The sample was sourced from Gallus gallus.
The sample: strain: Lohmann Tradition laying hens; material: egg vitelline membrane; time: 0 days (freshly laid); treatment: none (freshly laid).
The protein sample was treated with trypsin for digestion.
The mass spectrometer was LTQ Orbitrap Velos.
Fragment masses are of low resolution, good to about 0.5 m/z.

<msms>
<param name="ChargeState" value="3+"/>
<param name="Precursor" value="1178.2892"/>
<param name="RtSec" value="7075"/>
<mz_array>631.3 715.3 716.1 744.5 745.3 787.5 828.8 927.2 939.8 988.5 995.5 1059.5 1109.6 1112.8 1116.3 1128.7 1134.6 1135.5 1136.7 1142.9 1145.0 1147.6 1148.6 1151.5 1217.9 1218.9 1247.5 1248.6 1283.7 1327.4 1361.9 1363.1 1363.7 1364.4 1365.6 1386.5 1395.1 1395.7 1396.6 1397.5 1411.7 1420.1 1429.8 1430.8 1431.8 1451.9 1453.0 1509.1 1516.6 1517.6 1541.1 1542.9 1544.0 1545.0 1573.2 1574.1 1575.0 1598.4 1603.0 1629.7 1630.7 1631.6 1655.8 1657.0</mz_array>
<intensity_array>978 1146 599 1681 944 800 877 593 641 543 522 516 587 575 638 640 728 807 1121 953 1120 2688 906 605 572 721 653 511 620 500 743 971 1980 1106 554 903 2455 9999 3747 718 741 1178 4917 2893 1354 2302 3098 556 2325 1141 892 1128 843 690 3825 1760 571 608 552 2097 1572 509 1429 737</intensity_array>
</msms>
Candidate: M[Oxidation]KILELPFASGDLSM[Oxidation]LVLLPDEVSDLERIEK (90%)
Molecular formula: C157H262N36O51S2
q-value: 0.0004
Neutral mass: 3531.846 Da
Fragment ions:
ion	m/z
b(5)	631.3
y(12)(2+)	715.3
b(6)	744.5
b(6)+i	745.3
y(6)	787.5
b(17)(2+)	939.8
b(8)	988.5
b(9)	1059.5
b(10)-18	1128.7
y(25)(2+)	1395.1
y(12)-18	1411.7
y(12)	1429.8
y(12)+i	1430.8
y(26)(2+)	1451.9
y(27)(2+)	1516.6
y(13)	1542.9
y(13)+i	1544.0
y(28)(2+) or b(28)(2+)	1573.2
y(29)(2+) or b(29)(2+)	1629.7
y(14)	1655.8